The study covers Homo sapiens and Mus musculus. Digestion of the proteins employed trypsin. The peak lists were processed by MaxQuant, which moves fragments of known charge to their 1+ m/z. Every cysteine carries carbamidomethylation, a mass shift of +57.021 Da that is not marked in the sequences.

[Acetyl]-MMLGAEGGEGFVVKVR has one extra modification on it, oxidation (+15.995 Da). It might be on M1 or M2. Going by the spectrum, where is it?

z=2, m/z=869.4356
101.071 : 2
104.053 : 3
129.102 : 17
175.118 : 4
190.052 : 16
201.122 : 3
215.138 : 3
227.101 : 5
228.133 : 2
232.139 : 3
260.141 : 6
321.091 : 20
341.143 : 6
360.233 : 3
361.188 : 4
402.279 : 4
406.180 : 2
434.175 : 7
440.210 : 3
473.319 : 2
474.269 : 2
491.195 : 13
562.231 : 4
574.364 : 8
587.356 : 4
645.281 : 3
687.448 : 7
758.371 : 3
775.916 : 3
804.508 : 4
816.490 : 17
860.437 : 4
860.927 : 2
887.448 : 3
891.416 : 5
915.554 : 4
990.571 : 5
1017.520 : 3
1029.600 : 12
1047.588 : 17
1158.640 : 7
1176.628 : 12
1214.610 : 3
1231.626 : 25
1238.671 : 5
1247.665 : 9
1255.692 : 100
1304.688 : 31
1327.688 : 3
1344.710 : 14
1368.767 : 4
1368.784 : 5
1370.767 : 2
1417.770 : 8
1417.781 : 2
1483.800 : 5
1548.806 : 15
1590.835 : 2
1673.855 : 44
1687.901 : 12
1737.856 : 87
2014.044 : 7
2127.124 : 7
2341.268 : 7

The ions b1 at 190.052 and y15 at 1548.806 fit M1 and not M2. The modification is on M1: [Acetyl]-M[Oxidation]MLGAEGGEGFVVKVR.

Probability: 0.98
Identified fragments: 175.118 (y1), 402.279 (y3), 804.508 (y7), 990.571 (y9), 1047.588 (y10), 1176.628 (y11), 1247.665 (y12), 1304.688 (y13), 1417.781 (y14), 1548.806 (y15), 190.052 (b1), 321.091 (b2), 434.175 (b3), 491.195 (b4), 562.231 (b5), 406.180 (a3), 1737.856 (precursor), 104.053 (immonium M)